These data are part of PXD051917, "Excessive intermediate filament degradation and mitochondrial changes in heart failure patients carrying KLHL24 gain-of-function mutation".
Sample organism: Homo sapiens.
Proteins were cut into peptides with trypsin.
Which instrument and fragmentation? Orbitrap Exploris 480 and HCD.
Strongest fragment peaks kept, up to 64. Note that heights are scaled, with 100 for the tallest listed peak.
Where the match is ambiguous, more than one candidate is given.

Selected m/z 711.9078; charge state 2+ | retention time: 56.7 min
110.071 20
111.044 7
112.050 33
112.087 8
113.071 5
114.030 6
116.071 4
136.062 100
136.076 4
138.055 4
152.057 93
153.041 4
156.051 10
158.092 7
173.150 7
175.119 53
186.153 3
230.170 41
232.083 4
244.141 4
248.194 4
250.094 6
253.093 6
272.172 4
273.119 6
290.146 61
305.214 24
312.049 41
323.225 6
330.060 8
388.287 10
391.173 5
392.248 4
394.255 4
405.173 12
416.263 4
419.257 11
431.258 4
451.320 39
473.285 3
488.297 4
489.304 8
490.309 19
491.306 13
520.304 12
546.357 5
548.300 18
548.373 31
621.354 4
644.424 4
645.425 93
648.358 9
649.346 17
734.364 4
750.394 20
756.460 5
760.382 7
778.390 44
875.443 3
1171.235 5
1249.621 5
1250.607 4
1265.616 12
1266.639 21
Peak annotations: 451.320 (y1 +K[TMTpro]); 548.373 (y2 +P); 645.425 (y3 +P); 419.257 (b1 +[TMTpro]-N); 548.300 (b2 +E); 649.346 (b3 +T); 778.390 (b4 +E); 875.443 (b5 +P); 756.460 (y4-H2O); 760.382 (b4-H2O); 520.304 (a2); 621.354 (a3); 750.394 (a4); 305.214 (tag ion)
Best candidate: [TMTpro]-NETEPPK[TMTpro]
Certainty: high
PTMs: a TMTpro tag on the N-terminus and a TMTpro tag on K7 | Formula: C50[13C]14H105N11[15N]4O20 | Monoisotopic mass: 1421.8011 Da | Intensity explained: 31% | Backbone bonds with an ion: 6 of 6 | Organism: Homo sapiens